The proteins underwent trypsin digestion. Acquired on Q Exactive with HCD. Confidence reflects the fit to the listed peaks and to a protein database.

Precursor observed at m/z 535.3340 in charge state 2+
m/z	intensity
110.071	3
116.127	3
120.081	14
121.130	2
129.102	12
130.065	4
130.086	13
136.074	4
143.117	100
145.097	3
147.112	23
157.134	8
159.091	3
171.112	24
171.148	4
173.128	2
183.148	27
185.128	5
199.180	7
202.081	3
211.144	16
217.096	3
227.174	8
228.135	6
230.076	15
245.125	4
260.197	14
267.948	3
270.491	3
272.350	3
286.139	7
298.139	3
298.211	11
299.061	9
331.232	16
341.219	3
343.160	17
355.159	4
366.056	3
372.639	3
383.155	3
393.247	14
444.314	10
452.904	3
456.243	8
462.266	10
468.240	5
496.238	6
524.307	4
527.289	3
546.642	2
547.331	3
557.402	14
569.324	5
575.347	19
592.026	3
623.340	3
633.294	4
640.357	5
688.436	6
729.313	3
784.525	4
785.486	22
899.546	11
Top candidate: GIDNILIAIK
Estimated confidence: firm
Modified residues: none; Formula: C49H88N12O14; Precursor mass error: -0.8 ppm; Share of listed intensity explained: 60%; Bond coverage: 7 of 9; Measured neutral mass: 1068.653 Da
Matched peaks:
| m/z | ion |
|---|---|
| 147.112 | y1 |
| 260.197 | y2 |
| 331.232 | y3 |
| 444.314 | y4 |
| 557.402 | y5 |
| 784.525 | y7 |
| 899.546 | y8 |
| 171.112 | b2 |
| 286.139 | b3 |
| 129.102 | y1-H2O |
| 130.086 | y1-NH3 |
| 383.155 | b4-NH3 |
| 496.238 | b5-NH3 |
| 143.117 | a2 |
| 157.134 | internal-IA-CO |
| 185.128 | internal-IA |
| 199.180 | internal-IL-CO |
| 202.081 | internal-DN-CO |
| 227.174 | internal-IL |
| 228.135 | internal-NI |
| 230.076 | internal-DN |
| 298.211 | internal-LIA |
| 341.219 | internal-NIL |
| 343.160 | internal-IDN |
| 456.243 | internal-IDNI |
Likely also present: LGIPLISISR, charge 2, m/z 534.84; its peaks: y4 462.266, y5 575.347, y6 688.436, y7 785.486